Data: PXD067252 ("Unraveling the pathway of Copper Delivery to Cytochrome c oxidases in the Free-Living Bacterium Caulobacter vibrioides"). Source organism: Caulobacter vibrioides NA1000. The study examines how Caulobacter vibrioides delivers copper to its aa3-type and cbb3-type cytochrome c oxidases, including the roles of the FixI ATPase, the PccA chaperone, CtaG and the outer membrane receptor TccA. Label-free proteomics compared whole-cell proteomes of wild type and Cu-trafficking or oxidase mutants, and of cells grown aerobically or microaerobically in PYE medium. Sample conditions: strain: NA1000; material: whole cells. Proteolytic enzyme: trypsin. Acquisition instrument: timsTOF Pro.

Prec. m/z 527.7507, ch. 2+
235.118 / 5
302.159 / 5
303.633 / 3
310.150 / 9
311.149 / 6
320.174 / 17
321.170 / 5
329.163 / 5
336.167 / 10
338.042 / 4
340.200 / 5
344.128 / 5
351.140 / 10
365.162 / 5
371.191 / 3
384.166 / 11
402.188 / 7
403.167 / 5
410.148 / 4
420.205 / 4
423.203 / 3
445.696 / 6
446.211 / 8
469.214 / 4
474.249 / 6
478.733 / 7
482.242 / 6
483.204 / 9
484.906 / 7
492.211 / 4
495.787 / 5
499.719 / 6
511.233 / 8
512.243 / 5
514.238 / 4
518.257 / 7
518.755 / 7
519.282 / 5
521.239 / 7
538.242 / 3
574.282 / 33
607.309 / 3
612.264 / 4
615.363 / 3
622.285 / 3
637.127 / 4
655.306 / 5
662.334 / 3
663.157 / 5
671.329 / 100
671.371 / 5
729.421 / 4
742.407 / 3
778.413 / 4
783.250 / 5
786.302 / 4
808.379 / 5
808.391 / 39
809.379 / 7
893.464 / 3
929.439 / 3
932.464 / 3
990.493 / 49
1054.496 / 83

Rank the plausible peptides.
{"VM[Oxidation]HPGPMNR": 0.99}

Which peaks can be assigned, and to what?
b3-CH4SO	320.17
y6++	336.17
b3	384.17
y3	420.21
b5-CH4SO	474.25
b5	538.24
y5	574.28
y6	671.33
y7	808.39
prec	1054.50

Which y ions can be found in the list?
y3, y5, y6 and y7.

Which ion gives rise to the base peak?
The ion y6 accounts for m/z 671.329: the last 6 residues (PGPMNR), charge 1+.

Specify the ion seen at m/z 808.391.
The peak at m/z 808.391 comes from y7, that is, the last 7 residues (HPGPMNR), charge 1+.

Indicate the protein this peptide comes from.
Aspartate carbamoyltransferase catalytic subunit (pyrB, Q9A5K4), residues 280 to 288.